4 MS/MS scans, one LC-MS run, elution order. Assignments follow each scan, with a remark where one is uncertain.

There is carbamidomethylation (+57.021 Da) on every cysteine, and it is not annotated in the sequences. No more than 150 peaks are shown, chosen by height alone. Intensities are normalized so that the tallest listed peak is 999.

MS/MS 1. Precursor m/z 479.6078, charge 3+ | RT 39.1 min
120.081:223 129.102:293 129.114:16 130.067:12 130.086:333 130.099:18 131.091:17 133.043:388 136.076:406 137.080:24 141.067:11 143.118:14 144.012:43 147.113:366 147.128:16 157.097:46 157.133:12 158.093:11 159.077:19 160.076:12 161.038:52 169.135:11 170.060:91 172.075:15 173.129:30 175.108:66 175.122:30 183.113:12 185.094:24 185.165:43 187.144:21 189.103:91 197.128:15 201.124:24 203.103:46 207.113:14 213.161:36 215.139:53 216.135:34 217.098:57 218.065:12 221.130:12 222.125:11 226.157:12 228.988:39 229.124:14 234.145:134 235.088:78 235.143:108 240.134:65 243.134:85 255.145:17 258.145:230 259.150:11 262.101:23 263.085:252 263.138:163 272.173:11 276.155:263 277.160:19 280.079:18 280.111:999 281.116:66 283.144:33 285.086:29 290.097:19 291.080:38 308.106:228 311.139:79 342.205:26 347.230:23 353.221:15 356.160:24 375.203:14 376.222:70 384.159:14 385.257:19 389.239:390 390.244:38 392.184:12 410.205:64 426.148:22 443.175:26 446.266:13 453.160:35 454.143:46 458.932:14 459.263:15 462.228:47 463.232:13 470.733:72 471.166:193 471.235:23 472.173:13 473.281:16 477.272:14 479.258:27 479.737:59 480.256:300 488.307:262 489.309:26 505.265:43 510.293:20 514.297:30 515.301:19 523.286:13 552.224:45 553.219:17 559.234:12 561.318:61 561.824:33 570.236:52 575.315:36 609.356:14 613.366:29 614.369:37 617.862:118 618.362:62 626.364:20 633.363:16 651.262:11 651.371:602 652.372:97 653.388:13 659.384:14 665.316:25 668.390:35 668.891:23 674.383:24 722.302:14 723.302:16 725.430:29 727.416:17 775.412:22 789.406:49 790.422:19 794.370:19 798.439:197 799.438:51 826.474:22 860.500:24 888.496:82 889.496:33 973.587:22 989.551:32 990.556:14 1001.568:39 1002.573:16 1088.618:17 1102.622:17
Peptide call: TTINRLEVYISK [very likely]
Modified residues: none
Cleavages seen: 8 of 11
Order not shown by the fragments: N4-E7
Fragment annotation:
147.11 y1+
234.15 y2+
347.23 y3+
510.29 y4+
609.36 y5+
561.32 y9++
617.86 y10++
668.39 y11++
203.10 b2+
129.10 y1-H2O+
130.09 y1-NH3+
216.14 y2-H2O+
659.38 y11-H2O++
185.09 b2-H2O+
175.11 a2+
129.11 immonium R
136.08 immonium Y
131.09 y1-NH3+ 13C
137.08 immonium Y 13C
561.82 y9++ 13C
618.36 y10++ 13C
668.89 y11++ 13C

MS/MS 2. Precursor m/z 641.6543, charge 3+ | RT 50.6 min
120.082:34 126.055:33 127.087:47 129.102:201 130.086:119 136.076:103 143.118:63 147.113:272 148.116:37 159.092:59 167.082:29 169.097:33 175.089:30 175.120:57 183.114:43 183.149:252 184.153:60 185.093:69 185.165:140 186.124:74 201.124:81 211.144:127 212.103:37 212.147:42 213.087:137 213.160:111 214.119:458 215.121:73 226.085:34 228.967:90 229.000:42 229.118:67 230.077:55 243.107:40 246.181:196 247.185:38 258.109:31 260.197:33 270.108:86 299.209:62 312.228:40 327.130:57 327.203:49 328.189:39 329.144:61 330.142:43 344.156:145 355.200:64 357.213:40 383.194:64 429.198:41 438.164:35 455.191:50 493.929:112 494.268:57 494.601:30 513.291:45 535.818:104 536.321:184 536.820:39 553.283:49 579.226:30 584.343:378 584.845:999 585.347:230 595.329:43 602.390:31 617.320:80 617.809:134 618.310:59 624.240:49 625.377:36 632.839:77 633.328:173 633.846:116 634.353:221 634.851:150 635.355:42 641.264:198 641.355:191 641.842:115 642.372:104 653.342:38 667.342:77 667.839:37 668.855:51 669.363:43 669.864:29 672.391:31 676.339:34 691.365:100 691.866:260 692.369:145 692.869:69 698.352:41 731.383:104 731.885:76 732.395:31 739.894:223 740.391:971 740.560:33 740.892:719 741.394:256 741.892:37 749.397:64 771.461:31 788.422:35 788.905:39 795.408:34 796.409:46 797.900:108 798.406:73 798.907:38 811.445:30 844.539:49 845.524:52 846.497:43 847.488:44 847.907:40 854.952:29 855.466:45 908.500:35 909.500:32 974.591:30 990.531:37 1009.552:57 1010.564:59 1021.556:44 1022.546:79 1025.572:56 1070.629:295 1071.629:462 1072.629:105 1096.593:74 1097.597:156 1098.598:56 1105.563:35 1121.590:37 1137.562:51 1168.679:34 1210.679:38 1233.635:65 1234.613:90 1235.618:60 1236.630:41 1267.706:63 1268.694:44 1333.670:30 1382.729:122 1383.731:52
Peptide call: unidentified

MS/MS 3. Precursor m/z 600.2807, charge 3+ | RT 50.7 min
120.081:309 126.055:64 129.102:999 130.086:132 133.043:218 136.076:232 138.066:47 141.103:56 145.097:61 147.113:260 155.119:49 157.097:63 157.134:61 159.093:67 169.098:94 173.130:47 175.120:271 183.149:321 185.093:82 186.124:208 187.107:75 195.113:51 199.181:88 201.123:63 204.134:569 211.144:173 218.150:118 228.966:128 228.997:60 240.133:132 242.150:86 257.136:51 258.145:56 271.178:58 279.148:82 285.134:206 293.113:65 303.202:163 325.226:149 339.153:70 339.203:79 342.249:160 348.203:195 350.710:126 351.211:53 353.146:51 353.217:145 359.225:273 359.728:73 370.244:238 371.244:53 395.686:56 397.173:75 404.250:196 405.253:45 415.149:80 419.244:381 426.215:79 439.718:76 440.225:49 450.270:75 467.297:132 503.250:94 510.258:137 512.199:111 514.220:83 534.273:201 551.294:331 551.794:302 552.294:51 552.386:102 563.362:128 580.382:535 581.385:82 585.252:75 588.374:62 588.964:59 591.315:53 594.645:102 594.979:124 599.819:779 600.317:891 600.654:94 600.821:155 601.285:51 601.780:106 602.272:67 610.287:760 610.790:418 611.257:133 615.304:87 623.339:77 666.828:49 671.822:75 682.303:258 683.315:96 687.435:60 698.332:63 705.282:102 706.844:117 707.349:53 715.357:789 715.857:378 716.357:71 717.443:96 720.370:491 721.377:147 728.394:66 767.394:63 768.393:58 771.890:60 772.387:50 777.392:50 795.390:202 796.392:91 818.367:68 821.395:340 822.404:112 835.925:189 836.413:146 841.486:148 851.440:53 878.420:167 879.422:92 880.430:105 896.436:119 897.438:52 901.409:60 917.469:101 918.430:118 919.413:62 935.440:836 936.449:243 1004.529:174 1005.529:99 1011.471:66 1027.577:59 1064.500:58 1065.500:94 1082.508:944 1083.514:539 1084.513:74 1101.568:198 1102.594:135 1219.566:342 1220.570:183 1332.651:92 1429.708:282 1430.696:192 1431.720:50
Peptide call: YPHFCITCPLYEAK [very likely]
Modified residues: only the fixed ones
Cleavages seen: 7 of 13
Order not shown by the fragments: Y1-C5, C8-P9, Y11-E12
Fragment annotation:
147.11 y1+
218.15 y2+
510.26 y4+
623.34 y5+
880.43 y7+
705.28 b5+
353.15 b5++
818.37 b6+
919.41 b7+
129.10 y1-H2O+
130.09 y1-NH3+
201.12 y2-NH3+
901.41 b7-H2O+
120.08 immonium F
133.04 immonium C(cam)
136.08 immonium Y

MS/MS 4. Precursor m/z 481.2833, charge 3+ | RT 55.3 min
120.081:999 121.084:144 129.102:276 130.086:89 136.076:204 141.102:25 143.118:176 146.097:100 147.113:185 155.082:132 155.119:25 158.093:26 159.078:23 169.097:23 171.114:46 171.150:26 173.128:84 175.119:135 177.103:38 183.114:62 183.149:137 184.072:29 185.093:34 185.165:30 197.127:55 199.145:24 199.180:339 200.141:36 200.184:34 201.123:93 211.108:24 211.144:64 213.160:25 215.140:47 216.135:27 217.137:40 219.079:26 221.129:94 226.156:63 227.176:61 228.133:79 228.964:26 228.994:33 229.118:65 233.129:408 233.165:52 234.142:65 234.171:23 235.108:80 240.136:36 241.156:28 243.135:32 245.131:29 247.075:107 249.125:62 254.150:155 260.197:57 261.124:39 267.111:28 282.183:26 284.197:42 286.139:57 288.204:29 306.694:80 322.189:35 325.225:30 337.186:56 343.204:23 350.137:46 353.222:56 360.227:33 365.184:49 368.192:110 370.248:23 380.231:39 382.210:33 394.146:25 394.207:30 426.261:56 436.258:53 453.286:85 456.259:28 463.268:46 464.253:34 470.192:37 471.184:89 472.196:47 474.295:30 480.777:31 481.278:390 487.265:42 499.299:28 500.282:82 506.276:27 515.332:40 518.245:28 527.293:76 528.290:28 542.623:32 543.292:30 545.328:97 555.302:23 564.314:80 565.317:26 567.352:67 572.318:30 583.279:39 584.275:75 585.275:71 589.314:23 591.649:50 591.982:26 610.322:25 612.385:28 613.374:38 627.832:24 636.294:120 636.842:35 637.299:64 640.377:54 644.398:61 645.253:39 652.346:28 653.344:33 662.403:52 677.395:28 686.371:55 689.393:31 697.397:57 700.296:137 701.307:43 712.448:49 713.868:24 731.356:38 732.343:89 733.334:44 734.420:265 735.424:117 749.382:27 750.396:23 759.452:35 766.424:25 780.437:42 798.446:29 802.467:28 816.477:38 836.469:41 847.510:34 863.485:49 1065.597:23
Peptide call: ALRDALGTVADVIK [very likely]
Modified residues: none
Cleavages seen: 9 of 13
Order not shown by the fragments: A1-D4, D11-V12
Fragment annotation:
147.11 y1+
260.20 y2+
474.30 y4+
545.33 y5+
644.40 y6+
802.47 y8+
456.26 b4+
527.29 b5+
640.38 b6+
697.40 b7+
798.45 b8+
129.10 y1-H2O+
130.09 y1-NH3+
677.40 y13-NH3++
780.44 b8-H2O+
499.30 a5+
612.39 a6+

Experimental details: Sample details: organism: Metallosphaera javensis; material: whole cells; treatment: none (host monoculture). Protein digestion was performed with trypsin. These are HCD spectra acquired on Orbitrap Exploris 480.